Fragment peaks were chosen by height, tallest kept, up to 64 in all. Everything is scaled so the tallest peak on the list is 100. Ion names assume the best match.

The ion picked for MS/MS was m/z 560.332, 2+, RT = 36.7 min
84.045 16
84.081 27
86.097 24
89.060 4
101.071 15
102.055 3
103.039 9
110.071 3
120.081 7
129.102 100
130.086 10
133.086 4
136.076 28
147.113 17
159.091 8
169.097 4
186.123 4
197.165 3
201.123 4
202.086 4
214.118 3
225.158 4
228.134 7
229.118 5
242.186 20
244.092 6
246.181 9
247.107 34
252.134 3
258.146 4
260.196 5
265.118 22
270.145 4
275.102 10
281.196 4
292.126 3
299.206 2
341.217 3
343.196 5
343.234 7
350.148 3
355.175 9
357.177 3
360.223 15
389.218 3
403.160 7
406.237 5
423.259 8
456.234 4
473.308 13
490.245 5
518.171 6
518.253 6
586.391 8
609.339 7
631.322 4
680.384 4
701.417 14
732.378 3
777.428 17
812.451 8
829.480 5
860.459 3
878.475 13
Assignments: y1 +K (147.113) | y2 +L (260.196) | y3 +Y (423.259) | y4 +W (609.339) | y6 +PA (777.428) | y6^2 (389.218) | y7 +T (878.475) | b2 +LK (242.186) | b3 +T (343.234) | b7 (860.459) | y1-H2O (129.102) | y1-NH3 (130.086) | y3-NH3 (406.237) | b2-NH3 (225.158) | internal-TPA-H2O (252.134) | internal-TPA (270.145) | internal-PAW (355.175) | internal-PAWYL (631.322) | imm. K-NH3 (84.081) | imm. L/I (86.097) | imm. Y (136.076) | imm. W (159.091)
Rank 1: LKTPAWYLK
Probability correct: 0.99
Modifications: none
Formula: C56H86N12O12
Explained intensity: 52%
Residues whose order the peaks leave open: L1-K2, P4-A5
Probably mixed in: EYQDLLNVK, 2+, precursor 561.29. Ions: y2 (246.181) | y3 (360.223) | y4 (473.308) | y5 (586.391) | y6 (701.417) | y7 (829.480)

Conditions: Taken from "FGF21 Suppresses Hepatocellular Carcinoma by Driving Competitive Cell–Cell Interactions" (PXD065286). The sample derives from Canis lupus familiaris. MDCK cells with Tet-induced Scrib shRNA, biotin-switch assay, S-nitrosylated cysteines labelled with iodoTMT, anti-FLAG immunoprecipitation of ASK1, tryptic digestion, LC-MS/MS on Q Exactive. Proteins were cut into peptides with trypsin. Spectra from Q Exactive.